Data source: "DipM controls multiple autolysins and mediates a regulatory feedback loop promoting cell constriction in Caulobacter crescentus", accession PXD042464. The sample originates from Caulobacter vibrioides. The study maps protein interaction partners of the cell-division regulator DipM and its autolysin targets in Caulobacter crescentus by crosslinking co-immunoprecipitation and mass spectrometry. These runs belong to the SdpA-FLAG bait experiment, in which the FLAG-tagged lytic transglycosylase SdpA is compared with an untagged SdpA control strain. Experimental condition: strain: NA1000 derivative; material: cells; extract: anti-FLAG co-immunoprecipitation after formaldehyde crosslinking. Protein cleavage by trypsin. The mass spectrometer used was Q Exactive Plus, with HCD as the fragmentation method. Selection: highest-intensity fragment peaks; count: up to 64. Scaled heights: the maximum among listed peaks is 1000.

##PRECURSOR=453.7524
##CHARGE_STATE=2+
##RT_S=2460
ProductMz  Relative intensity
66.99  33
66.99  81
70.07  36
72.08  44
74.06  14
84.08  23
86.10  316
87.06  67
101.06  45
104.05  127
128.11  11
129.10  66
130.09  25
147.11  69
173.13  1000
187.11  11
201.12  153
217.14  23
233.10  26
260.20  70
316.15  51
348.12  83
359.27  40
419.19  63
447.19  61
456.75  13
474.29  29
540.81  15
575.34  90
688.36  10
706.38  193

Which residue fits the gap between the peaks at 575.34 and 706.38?
Difference 131.04, in line with methionine (M) (residue mass 131.04).

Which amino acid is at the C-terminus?
Lysine, i.e. K.

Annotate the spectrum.
147.11 is y1, 260.20 is y2, 359.27 is y3, 474.29 is y4, 575.34 is y5, 706.38 is y6, 201.12 is b2, 129.10 is y1-H2O, 130.09 is y1-NH3, 688.36 is y6-H2O, 173.13 is a2, 233.10 is internal MT, 316.15 is internal TDV, 348.12 is internal MTD, 447.19 is internal MTDV, 72.08 is imm(V), 74.06 is imm(T), 84.08 is imm(K-NH3), 86.10 is imm(L/I), 104.05 is imm(M)

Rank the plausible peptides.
{"SLMTDVLK": 0.99}

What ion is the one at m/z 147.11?
That's y1 at m/z 147.11, in other words the last residue (K), charge 1+.

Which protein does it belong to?
Glucan 1,4-beta-glucosidase (CCNA_00839, A0A0H3C7X7), residues 310 to 317.

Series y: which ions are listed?
y1, y2, y3, y4, y5 and y6.

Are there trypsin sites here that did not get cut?
Zero missed sites.